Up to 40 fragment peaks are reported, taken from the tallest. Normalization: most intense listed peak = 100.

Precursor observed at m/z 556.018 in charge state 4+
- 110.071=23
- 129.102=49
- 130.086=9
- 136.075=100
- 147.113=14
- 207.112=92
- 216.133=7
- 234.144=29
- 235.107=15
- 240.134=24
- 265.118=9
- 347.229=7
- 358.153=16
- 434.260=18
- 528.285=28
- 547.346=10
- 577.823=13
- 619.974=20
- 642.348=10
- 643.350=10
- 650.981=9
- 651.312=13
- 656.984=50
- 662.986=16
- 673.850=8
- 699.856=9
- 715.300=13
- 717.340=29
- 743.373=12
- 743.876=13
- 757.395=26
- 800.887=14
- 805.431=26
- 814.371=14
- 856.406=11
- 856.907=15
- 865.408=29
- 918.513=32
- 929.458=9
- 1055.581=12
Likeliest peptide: AYEKEDSDEVHLEELSLSK
Estimated confidence: 0.99
Monoisotopic mass: 2220.0434 Da
Explained intensity: 78%
Backbone bonds with an ion: 17 of 18
Protein match: Lymphocyte-specific protein 1 (LSP1, P33241)
Protein's organism: Homo sapiens
Residues the ladder does not order: none
Peak assignments: Imm-H 110.071 | y1-H2O 129.102 | y1-NH3 130.086 | Imm-Y 136.075 | y1 147.113 | a2 207.112 | y2-H2O 216.133 | y2 234.144 | b2 235.107 | y3 347.229 | y4 434.260 | y9++ 528.285 | y5 547.346 | y10++ 577.823 | y16+++ 619.974 | y11++ 642.348 | y17+++ 662.986 | y12++ 699.856 | y18+++ 717.340 | y13++ 743.373 | y13++ M+1 743.876 | y14++ 800.887 | y7 805.431 | y15-H2O++ 856.406 | y15-H2O++ M+1 856.907 | y15++ 865.408 | y8 918.513 | y16++ 929.458 | y9 1055.581

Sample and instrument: This one is from Homo sapiens. Ion dissociation was performed by HCD.